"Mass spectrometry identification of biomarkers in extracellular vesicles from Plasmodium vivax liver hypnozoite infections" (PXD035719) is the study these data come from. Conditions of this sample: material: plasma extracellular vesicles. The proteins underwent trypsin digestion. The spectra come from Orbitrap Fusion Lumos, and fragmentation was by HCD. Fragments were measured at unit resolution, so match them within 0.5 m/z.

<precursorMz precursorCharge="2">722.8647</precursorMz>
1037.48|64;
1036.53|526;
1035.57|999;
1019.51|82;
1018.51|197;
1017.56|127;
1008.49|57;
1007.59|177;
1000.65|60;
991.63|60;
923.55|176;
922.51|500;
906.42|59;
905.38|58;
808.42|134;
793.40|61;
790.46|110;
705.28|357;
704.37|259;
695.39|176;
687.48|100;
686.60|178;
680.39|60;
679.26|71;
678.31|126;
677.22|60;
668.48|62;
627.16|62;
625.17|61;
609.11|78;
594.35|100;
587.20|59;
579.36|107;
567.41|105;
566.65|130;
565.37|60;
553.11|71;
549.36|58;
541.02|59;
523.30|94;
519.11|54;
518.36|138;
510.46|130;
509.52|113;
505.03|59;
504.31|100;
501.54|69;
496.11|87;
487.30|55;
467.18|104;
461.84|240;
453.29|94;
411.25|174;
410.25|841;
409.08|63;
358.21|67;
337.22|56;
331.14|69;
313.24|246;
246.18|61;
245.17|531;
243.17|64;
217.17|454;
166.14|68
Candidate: NQDVHTINLPFF
Match confidence: very strong
Mods: none | Chemical formula: C67H97N17O19 | Monoisotopic mass: 1443.7147 Da | Measured neutral mass: 1443.715 Da | Termini: one end was not made by the enzyme
Labelled peaks: 166.14: y1, 243.17: b2, 313.24: y2, 358.21: b3, 410.25: y3, 411.25: y3 iso1, 461.84: b8++, 518.36: b9++, 523.30: y4, 594.35: b5, 678.31: b6-NH3, 679.26: b6-NH3 iso1, 695.39: b6, 790.46: b7-H2O, 808.42: b7, 905.38: b8-NH3, 922.51: b8, 923.55: b8 iso1, 1007.59: a9, 1017.56: b9-H2O, 1018.51: b9-NH3, 1019.51: b9-NH3 iso1, 1035.57: b9, 1036.53: b9 iso1